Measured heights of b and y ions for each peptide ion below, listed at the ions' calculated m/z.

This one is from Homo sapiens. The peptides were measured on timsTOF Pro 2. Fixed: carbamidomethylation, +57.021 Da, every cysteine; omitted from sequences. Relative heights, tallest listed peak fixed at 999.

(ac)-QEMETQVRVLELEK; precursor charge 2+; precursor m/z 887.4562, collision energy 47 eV
276.16	725	y2
389.24	661	y3
518.28	999	y4
631.37	443	y5
1498.76	739	b12

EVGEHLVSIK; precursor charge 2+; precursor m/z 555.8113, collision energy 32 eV
229.12	53	b2
260.20	95	y2
286.14	105	b3
347.23	594	y3
415.18	90	b4
446.30	506	y4
552.24	465	b5
559.38	341	y5
665.33	330	b6
696.44	645	y6
764.39	205	b7
825.48	203	y7
851.43	268	b8
882.50	999	y8
964.51	73	b9
981.57	87	y9

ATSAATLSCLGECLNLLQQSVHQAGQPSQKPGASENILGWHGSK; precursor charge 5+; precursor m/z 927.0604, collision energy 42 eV
402.20	974	b5
616.33	703	b7
703.36	974	b8
784.41	974	y7
1322.57	999	b13

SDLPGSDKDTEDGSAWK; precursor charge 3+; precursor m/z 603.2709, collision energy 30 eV
404.23	276	y3
413.20	283	b4
447.20	374	y8^2
491.26	110	y4
548.28	135	y5
659.28	562	b13^2
663.31	154	y6
698.30	663	y13^2
738.31	402	b15^2
746.83	999	y14^2
792.35	229	y7
803.37	314	y15^2
831.35	126	b16^2
893.40	170	y8
1008.43	273	y9
1136.52	317	y10

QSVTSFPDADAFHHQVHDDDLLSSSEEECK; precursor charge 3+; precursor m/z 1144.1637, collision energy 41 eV
307.14	645	y2
315.17	567	b3
436.19	879	y3
781.30	545	y6
868.34	659	y7
955.37	489	y8
1068.45	999	y9
1181.54	460	y10
1391.09	397	y24^2
1558.66	418	y27^2

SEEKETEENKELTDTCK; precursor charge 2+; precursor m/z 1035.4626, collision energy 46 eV
523.22	711	y4
624.27	999	y5
866.39	446	y7
1076.44	339	b9
1108.53	243	y9
1237.57	293	y10